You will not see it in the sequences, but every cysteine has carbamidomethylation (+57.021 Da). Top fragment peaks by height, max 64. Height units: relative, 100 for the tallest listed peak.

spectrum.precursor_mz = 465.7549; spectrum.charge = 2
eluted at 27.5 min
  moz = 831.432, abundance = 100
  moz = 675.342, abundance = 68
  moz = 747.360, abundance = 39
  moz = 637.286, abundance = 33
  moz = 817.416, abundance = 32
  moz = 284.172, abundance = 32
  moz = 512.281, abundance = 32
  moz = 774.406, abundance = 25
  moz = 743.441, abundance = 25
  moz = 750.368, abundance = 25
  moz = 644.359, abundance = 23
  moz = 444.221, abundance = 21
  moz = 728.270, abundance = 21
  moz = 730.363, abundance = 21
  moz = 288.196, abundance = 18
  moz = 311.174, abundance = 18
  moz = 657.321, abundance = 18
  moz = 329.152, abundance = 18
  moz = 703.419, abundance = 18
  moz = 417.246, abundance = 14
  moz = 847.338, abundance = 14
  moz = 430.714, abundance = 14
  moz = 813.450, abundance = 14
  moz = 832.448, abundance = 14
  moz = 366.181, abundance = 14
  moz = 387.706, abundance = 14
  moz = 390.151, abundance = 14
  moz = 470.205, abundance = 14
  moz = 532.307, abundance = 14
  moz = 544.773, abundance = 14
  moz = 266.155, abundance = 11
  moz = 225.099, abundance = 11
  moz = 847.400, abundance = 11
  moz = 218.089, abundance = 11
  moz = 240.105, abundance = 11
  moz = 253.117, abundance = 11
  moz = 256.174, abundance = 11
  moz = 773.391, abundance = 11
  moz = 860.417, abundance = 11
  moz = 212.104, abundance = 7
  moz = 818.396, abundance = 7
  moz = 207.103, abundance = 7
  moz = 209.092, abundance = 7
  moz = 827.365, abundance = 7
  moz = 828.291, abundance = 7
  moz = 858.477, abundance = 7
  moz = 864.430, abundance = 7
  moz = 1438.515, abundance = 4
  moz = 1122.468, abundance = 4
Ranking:
#1 VGVYLDHK	0.99
Mods: none
Formula: C43H67N11O12
Monoisotopic mass: 929.4971 Da
Intensity explained: 34%
Backbone bonds with an ion: 6 of 7
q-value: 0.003
Fragment matches:
831.432 y7
675.342 y5
284.172 y2
512.281 y4
774.406 y6
657.321 y5-H2O
387.706 y6 2+
532.307 b5

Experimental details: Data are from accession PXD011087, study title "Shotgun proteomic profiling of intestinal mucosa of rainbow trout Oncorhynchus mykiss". Origin (species): Oncorhynchus mykiss. Rainbow trout were bath-exposed to Yersinia ruckeri biotype 1 (CSF007-82) or biotype 2 (A7959-11), or mock-exposed to sterile broth, and the posterior intestinal mucosa was sampled to profile proteome changes. Pools of three fish form three biological replicates per group; these runs are the information-dependent acquisition runs at 3 days post exposure. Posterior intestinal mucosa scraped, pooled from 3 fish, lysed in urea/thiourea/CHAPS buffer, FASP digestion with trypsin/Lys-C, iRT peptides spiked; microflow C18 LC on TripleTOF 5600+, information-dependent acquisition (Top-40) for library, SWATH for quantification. The sample: material: posterior intestinal mucosa; treatment: Yersinia ruckeri biotype 1 (CSF007-82) bath exposure; time: 3 days post exposure; extract: FASP tryptic digest. Digestion was done with trypsin. Mass spectrometer: TripleTOF 5600.